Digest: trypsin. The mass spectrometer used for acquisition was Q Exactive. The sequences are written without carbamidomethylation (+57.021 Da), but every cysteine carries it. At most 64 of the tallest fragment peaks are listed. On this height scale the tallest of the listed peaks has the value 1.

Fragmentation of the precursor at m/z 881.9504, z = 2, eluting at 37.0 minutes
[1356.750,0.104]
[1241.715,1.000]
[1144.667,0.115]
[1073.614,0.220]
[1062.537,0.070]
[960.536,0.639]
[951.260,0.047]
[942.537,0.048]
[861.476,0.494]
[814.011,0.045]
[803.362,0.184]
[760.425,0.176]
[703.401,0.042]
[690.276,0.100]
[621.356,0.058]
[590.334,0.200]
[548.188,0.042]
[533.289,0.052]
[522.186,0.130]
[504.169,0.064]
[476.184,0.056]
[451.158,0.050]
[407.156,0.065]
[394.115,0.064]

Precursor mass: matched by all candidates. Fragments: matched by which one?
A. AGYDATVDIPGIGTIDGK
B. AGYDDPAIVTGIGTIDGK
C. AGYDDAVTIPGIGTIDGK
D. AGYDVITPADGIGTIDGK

B
Tally of matched b and y ions: 5 for A, 14 for B, 8 for C and 5 for D.

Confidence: firm
Peaks accounted for:
407.156,b_4
504.169,b_5-H2O
522.186,b_5
533.289,y_5
621.356,y_13 2+
690.276,b_7
703.401,y_7
760.425,y_8
803.362,b_8
861.476,y_9
942.537,y_10-H2O
960.536,y_10
1073.614,y_11
1144.667,y_12
1241.715,y_13
1356.750,y_14